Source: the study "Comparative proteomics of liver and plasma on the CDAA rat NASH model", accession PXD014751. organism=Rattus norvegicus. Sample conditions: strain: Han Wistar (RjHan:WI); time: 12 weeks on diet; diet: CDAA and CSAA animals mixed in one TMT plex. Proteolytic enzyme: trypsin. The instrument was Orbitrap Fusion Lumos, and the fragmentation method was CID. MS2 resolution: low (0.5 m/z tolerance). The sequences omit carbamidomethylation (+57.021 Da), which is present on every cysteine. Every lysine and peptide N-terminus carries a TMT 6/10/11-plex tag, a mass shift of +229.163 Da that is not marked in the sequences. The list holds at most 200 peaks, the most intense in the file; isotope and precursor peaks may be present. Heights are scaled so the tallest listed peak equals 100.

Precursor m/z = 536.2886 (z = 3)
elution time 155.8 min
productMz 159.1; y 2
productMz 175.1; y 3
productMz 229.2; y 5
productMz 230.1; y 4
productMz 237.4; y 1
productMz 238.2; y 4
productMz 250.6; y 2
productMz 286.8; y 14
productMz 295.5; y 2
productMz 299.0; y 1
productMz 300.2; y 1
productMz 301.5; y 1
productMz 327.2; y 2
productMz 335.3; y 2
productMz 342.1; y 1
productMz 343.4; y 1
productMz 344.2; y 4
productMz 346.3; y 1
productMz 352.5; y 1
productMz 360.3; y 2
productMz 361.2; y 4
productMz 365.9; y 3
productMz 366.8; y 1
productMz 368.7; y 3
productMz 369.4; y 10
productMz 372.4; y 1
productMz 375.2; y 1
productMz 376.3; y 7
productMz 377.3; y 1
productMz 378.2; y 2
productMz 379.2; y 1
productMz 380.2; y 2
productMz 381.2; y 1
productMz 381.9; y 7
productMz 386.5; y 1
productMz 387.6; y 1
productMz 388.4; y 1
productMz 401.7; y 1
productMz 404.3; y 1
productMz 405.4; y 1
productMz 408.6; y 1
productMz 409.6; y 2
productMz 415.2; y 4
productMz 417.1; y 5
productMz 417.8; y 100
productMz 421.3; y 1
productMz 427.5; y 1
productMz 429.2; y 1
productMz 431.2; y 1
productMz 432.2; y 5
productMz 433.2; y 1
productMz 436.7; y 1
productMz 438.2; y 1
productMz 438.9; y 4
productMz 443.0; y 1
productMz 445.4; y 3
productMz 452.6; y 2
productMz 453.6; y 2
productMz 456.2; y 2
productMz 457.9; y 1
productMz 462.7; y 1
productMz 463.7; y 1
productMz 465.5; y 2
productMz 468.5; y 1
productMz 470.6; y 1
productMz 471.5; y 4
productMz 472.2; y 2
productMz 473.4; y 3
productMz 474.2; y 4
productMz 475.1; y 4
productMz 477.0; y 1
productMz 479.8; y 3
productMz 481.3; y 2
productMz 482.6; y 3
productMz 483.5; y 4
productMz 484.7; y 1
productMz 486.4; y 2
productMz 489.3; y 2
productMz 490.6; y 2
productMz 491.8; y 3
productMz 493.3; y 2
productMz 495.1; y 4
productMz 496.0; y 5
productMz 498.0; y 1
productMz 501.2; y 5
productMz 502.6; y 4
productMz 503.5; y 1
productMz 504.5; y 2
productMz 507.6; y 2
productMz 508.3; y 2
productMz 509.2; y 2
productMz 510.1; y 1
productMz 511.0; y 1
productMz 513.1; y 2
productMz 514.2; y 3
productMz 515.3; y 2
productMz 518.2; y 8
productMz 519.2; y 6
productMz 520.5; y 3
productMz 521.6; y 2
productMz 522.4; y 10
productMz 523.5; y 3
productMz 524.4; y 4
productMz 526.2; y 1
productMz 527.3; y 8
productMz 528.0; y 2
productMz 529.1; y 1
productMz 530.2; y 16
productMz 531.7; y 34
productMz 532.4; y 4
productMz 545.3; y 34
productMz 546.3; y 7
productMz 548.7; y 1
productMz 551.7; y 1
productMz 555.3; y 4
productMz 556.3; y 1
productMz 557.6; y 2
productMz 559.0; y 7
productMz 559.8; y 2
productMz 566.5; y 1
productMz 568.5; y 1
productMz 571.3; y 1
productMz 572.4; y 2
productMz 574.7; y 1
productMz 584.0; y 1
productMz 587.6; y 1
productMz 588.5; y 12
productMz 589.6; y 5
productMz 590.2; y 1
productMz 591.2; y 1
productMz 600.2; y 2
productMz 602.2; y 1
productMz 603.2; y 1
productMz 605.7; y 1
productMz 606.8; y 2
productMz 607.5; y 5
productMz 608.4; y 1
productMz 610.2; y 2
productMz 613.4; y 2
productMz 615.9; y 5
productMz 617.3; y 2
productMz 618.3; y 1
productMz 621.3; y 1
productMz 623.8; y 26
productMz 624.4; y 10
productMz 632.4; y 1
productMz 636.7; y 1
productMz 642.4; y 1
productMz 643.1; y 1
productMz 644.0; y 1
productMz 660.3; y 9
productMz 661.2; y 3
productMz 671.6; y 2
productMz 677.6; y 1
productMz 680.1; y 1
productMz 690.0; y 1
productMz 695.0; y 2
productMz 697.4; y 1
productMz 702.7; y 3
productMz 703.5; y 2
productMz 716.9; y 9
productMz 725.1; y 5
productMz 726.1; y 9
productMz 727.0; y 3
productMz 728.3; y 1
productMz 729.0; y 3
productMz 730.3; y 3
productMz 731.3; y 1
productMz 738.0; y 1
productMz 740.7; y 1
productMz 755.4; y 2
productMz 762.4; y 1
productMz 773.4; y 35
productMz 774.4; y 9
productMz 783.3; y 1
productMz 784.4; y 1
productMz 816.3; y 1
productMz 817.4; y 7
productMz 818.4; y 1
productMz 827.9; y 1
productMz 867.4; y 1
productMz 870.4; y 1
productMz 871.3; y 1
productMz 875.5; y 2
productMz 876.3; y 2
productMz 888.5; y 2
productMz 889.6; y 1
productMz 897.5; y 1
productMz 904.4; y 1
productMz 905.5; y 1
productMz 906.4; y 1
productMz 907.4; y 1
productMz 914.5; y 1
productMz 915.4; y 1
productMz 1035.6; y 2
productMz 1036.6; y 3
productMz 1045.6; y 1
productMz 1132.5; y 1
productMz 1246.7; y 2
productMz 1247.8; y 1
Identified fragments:
175.1: y1 +R
361.2: y2 +W
432.2: y3 +A
545.3: y4 +L
660.3: y5 +D
773.4: y6 +L
1035.6: y8 +FD
518.2: y8^2+
572.4: b3 +ARD
286.8: b3^2+
417.8: b5^2+ +FD
474.2: b6^2+ +L
531.7: b7^2+ +D
588.5: b8^2+ +L
623.8: b9^2+ +A
716.9: b10^2+ +W
527.3: y4-18
530.2: p-18^3+
433.2: y3 isotope
546.3: y4 isotope
661.2: y5 isotope
774.4: y6 isotope
Top candidate: ARDFDLDLAWR 99%
Modifications: only the fixed ones; Explained intensity: 48%; Protein match: Alpha-tocopherol transfer protein (Ttpa, P41034); Location: 58-68; Species: Rattus norvegicus; Order not shown by the fragments: A1-D3, F4-D5